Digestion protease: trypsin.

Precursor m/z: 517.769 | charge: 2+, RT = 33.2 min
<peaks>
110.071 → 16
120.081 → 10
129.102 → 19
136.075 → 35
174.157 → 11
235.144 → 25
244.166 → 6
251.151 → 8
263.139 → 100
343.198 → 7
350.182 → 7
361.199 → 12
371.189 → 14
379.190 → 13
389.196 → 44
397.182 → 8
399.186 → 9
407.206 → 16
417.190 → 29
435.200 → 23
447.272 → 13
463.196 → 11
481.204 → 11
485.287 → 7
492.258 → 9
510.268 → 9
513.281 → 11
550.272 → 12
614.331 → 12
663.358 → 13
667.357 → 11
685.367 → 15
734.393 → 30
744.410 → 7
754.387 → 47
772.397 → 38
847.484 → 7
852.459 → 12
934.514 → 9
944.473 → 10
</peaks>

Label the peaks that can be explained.
263.139 (b2 +YV) | 513.281 (b4 +LH) | 614.331 (b5 +T) | 685.367 (b6 +A) | 772.397 (b7 +S) | 667.357 (b6-H2O) | 754.387 (b7-H2O) | 235.144 (a2) | 485.287 (a4) | 251.151 (int(LH)) | 397.182 (int(HTAS)) | 110.071 (Imm-H) | 120.081 (Imm-F) | 136.075 (Imm-Y)

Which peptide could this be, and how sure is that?
1. YVLHTASPF: highly likely